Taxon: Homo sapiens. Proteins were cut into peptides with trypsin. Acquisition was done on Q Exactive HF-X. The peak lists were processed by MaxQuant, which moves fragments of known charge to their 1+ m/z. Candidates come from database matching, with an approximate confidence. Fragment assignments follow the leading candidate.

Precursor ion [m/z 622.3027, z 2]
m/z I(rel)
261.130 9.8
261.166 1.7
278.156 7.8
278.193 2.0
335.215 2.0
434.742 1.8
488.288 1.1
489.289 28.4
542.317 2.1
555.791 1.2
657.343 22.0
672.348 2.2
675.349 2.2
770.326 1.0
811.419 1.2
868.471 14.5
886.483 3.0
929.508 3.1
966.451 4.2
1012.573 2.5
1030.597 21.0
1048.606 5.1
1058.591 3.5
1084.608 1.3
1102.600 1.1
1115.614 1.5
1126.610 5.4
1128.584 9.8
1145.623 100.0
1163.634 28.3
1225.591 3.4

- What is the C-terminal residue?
  Arginine [R].

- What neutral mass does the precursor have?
  1242.591 Da = 2 × (m/z − 1.00728).

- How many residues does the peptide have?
  12 residues.

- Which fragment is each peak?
  278.19  y2
335.22  y3
489.29  y5
770.33  y8
966.45  y10
1128.58  y11
278.16  b2
261.17  y2-NH3
672.35  y8-H3PO4
868.47  y10-H3PO4
434.74  y10-H3PO4²⁺
1030.60  y11-H3PO4
555.79  y11-H2O²⁺
261.13  b2-NH3
657.34  b7-H3PO4
811.42  b9-H3PO4

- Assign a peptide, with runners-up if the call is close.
  DR[Label:13C(6)]PVGGS[Phospho]PGGPR[Label:13C(6)]
Confidence: confident
Alternatives: none close

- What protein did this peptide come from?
  E3 ubiquitin-protein ligase ZNRF2 (ZNRF2, Q8NHG8), residues 129 to 140.